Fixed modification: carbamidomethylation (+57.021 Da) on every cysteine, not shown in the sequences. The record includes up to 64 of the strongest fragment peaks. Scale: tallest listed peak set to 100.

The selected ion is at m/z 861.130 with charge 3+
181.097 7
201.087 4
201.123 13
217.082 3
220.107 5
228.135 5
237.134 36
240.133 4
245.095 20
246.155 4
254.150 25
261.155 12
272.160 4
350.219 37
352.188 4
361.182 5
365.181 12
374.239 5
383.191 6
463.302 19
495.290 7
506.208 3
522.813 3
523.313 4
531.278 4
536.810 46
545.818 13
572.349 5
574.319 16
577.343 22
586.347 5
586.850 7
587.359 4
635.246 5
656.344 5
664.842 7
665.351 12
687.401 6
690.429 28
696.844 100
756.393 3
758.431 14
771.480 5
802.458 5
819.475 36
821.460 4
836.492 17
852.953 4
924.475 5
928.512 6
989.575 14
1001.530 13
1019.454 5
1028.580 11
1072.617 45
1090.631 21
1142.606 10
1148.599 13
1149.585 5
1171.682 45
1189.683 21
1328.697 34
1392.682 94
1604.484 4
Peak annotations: 261.155 (y2 +NK) | 374.239 (y3 +L) | 574.319 (y5 +AE) | 687.401 (y6 +L) | 758.431 (y7 +A) | 1001.530 (y9 +NE) | 1148.599 (y10 +F) | 1392.682 (y12 +PM(+15.99)) | 696.844 (y12(2+)) | 237.134 (b2 +VH) | 350.219 (b3 +I) | 463.302 (b4 +I) | 577.343 (b5 +N) | 690.429 (b6 +L) | 819.475 (b7 +E) | 989.575 (b8 +K(+42.01)) | 495.290 (b8(2+)) | 1090.631 (b9 +T) | 545.818 (b9(2+)) | 1189.683 (b10 +V) | 664.842 (y12-CH4SO(2+)) | 1072.617 (b9-H2O) | 536.810 (b9-H2O(2+)) | 1171.682 (b10-H2O) | 586.347 (b10-H2O(2+)) | 201.087 (int(EA)) | 201.123 (int(TV)) | 228.135 (int(IN)) | 245.095 (int(PM(+15.99))) | 254.150 (int(K(+42.01)T-H2O)) | 272.160 (int(K(+42.01)T)) | 506.208 (int(PM(+15.99)FN)) | 635.246 (int(PM(+15.99)FNE)) | 586.850 (b10-H2O(2+) isotope)
Candidate: VHIINLEK(+42.01)TVPM(+15.99)FNEALAELNK (85%) or VHIINLEK(+42.01)TVP(+15.99)MFNEALAELNK (5%)
Calculated mass: 2580.3622 Da
Explained intensity: 79%
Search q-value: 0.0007
Order taken from the database: V1-H2, P11-M12, N14-E15, A18-E19, N21-K22

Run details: The digest was prepared with trypsin. The peptide ions were fragmented by HCD.